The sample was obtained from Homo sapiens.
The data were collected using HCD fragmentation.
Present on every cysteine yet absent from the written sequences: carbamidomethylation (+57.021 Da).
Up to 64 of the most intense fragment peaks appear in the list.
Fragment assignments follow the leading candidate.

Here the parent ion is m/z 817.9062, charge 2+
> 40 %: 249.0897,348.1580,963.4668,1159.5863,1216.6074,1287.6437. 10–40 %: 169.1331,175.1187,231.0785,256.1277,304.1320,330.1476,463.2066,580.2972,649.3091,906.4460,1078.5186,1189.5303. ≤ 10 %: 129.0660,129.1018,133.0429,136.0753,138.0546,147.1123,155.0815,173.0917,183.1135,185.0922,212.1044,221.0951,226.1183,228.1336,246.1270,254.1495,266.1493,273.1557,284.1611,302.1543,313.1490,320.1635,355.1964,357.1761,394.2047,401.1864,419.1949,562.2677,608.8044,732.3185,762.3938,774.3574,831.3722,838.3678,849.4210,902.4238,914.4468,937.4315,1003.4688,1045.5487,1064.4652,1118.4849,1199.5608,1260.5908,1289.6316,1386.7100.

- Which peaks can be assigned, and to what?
  175.1187 -> y1 +R, 463.2066 -> y3 +QC, 649.3091 -> y5 +SV, 762.3938 -> y6 +L, 849.4210 -> y7 +S, 906.4460 -> y8 +G, 963.4668 -> y9 +G, 1159.5863 -> y11 +PV, 580.2972 -> y11(2+), 1216.6074 -> y12 +G, 608.8044 -> y12(2+), 1287.6437 -> y13 +A, 1386.7100 -> y14 +V, 249.0897 -> b2 +M[Oxidation]T, 348.1580 -> b3 +V, 419.1949 -> b4 +A, 185.0922 -> b2-64, 231.0785 -> b2-18, 284.1611 -> b3-64, 330.1476 -> b3-18, 355.1964 -> b4-64, 401.1864 -> b4-18, 221.0951 -> a2, 320.1635 -> a3, 129.0660 -> int(AG), 155.0815 -> int(GP), 226.1183 -> int(AGP), 228.1336 -> int(VQ), 254.1495 -> int(GPV), 133.0429 -> C(cam) immonium

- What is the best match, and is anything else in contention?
  M[Oxidation]TVAGPVGGSLSVQCR (prob. 99%)

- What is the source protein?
  CMRF35-like molecule 6 (CD300C, Q08708), residues 29 to 44.

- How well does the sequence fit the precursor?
  Theory gives m/z 817.9031; the error is then +3.8 ppm.

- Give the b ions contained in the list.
  b2, b3 and b4.

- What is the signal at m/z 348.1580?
  m/z 348.1580 represents b3, namely the first 3 residues (MTV), charge 1+.